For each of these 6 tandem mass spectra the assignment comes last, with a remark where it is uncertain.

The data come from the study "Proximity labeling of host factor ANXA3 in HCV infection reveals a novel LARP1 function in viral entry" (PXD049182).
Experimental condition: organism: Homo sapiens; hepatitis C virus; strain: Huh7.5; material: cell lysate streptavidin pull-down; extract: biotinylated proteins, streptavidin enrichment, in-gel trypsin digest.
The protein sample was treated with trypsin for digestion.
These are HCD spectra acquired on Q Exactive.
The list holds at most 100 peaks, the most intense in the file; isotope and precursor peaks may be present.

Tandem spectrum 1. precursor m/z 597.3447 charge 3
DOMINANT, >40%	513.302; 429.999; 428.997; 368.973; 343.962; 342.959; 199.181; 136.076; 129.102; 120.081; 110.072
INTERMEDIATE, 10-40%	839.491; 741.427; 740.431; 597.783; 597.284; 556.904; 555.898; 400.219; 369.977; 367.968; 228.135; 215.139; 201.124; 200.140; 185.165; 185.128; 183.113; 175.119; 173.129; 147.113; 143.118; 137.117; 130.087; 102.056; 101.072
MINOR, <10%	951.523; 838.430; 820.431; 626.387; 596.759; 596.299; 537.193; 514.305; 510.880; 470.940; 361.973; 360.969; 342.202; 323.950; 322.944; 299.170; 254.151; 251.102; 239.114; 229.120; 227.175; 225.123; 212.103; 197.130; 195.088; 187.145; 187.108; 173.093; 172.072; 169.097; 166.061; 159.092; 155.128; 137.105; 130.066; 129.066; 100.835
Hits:
#1 TK[+8.0142]GVDEVTIVNILTNR[+10.0083] [0.90]
Molecular formula: C64[13C]12H134N16[15N]6O26; Calculated monoisotopic mass: 1789.0064 Da; Precursor error: +3.3 ppm
Ion assignments:
513.302: y4
740.431: y6
185.128: y1
102.056: immonium E
400.219: y3
839.491: y7
626.387: y5
820.431: b8-H2O
838.430: b8
299.170: y2
951.523: b9
514.305: y4 13C

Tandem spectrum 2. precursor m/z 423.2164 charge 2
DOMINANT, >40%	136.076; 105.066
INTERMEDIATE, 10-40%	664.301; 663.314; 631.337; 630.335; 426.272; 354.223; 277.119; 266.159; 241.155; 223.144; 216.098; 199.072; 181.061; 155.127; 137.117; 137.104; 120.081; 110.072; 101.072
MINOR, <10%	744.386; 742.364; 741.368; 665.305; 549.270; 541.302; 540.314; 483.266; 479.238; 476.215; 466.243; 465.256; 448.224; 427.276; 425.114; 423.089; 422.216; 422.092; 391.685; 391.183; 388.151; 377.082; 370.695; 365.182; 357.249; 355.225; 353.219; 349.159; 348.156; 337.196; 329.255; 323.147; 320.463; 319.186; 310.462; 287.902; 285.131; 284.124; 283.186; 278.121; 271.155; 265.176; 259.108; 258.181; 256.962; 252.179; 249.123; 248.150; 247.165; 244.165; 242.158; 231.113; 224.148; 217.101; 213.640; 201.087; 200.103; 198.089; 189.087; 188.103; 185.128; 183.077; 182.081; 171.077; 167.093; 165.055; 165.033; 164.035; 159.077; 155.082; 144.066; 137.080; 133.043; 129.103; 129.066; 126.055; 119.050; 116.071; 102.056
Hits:
#1 SQFEAQK[+8.0142] [0.99]
Molecular formula: C30[13C]6H56N8[15N]2O13; Calculated monoisotopic mass: 844.4170 Da; Precursor error: +1.4 ppm
Ion assignments:
630.335: y5
137.117: y1-H2O
216.098: b2
120.081: immonium F
354.223: y3
155.127: y1
266.159: y2-NH3
631.337: y5 13C
101.072: immonium Q
199.072: b2-NH3
483.266: y4
741.368: y6-NH3
265.176: y2-H2O
348.156: internal-FEA
102.056: immonium E
283.186: y2
476.215: internal-QFEA
370.695: y6-H2O^2
465.256: y4-H2O
198.089: b2-H2O
188.103: a2
217.101: b2 13C
355.225: y3 13C
337.196: y3-NH3
466.243: y4-NH3
349.159: internal-FEA 13C

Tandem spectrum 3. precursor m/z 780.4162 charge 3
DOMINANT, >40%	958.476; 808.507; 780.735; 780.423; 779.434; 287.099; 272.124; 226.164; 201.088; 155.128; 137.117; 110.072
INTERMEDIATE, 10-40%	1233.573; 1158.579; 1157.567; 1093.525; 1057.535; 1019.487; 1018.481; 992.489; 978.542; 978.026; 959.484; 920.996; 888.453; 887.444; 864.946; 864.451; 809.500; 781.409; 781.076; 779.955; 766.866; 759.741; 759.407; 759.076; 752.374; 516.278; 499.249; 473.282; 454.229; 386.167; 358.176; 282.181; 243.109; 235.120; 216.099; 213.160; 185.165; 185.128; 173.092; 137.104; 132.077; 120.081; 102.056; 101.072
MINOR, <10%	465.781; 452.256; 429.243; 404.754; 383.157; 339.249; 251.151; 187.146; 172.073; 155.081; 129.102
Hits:
#1 DGNVLLHEM[+15.9949]QIQHPTASLIAK[+8.0142] [0.90]
Molecular formula: C95[13C]6H167N27[15N]2O32S; Calculated monoisotopic mass: 2338.2195 Da; Precursor error: +3.1 ppm
Ion assignments:
110.072: immonium H
287.099: b3
155.128: y1
137.117: y1-H2O
808.507: y8
226.164: y2
759.407: p-CH4SO^3 13C
864.451: y15^2
473.282: y9^2
386.167: b4
759.076: p-CH4SO^3
101.072: immonium Q
102.056: immonium E
759.741: p-CH4SO^3 13C2
864.946: y15^2 13C
499.249: b5
1057.535: b19^2
992.489: b18-NH3^2
920.996: y16^2
339.249: y3
404.754: y8^2

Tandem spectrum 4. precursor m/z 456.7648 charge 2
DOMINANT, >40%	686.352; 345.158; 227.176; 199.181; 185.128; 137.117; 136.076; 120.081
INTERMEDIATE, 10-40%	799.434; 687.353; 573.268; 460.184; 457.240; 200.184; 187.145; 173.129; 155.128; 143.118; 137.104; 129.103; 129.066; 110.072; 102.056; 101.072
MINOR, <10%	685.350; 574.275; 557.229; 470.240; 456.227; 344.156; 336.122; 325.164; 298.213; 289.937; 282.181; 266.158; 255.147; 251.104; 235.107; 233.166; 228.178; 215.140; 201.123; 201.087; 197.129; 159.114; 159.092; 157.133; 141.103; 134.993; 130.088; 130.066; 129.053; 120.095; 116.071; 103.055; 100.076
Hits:
#1 LLLLDC[+57.0215]R[+10.0083] [0.99]
Molecular formula: C33[13C]6H71N7[15N]4O11S; Calculated monoisotopic mass: 911.5138 Da; Precursor error: +1.4 ppm
Ion assignments:
199.181: a2
345.158: y2
686.352: y5
185.128: y1
227.176: b2
573.268: y4
687.353: y5 13C
460.184: y3
200.184: a2 13C
799.434: y6
574.275: y4 13C
228.178: b2 13C

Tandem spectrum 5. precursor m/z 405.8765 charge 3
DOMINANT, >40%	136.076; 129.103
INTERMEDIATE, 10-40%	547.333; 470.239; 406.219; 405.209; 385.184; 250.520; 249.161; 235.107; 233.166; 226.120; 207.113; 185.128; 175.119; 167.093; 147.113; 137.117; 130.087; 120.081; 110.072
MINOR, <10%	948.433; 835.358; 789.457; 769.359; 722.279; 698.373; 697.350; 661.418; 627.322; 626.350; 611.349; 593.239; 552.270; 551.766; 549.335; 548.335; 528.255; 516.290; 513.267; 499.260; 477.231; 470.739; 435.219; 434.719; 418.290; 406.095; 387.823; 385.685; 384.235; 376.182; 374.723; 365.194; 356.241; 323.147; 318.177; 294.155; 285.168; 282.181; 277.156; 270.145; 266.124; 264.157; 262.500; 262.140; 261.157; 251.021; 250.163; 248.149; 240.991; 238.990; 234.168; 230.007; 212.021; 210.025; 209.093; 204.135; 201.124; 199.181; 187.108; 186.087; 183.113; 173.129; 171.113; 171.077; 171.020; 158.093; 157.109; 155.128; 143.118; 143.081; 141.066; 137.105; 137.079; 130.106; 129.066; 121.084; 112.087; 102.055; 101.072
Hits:
#1 LYAVHQE[+57.0215]GNK [0.55]
#2 LYAVH[+57.0215]QEGNK [0.20]
The fragments leave the site open.
Ion assignments (best match):
136.076: immonium Y
129.103: y1-H2O
249.161: a2
385.184: y6^2
110.072: immonium H
470.239: y8^2
147.113: y1
130.087: y1-NH3
137.079: immonium Y 13C
101.072: immonium Q
385.685: y6^2 13C
769.359: y6
470.739: y8^2 13C
434.719: y7^2
551.766: y9^2
318.177: y3
365.194: internal-VHQ
250.163: a2 13C
130.106: y1-H2O 13C
261.157: y2
435.219: y7^2 13C
376.182: y6-H2O^2
277.156: b2

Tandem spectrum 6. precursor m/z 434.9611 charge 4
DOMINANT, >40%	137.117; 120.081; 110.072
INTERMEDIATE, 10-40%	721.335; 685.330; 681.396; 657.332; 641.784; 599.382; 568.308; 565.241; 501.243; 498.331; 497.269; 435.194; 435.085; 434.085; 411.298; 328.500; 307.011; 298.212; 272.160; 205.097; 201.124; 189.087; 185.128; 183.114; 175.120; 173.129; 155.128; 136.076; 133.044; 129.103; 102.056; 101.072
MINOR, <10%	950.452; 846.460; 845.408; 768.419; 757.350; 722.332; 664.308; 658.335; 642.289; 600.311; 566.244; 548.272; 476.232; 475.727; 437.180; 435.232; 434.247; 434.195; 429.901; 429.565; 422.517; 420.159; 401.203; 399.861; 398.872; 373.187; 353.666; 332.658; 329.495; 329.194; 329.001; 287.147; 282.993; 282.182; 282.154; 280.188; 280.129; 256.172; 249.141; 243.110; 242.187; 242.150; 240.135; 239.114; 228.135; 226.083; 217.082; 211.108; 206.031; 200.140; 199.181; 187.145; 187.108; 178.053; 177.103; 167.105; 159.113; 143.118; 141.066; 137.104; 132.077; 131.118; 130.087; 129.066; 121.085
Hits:
#1 LNQVC[+57.0215]ATHQHFESR[+10.0083] [0.95]
Molecular formula: C66[13C]6H111N21[15N]4O23S; Calculated monoisotopic mass: 1735.8088 Da; Precursor error: +3.7 ppm
Ion assignments:
120.081: immonium F
110.072: immonium H
185.128: y1
102.056: immonium E
272.160: y2
641.784: y10^2
133.044: immonium C(cam)
685.330: y5
101.072: immonium Q
548.272: y4
642.289: y10^2 13C
228.135: b2
475.727: y7^2
121.085: immonium F 13C
211.108: b2-NH3
476.232: y7^2 13C
200.140: a2
401.203: y3
950.452: y7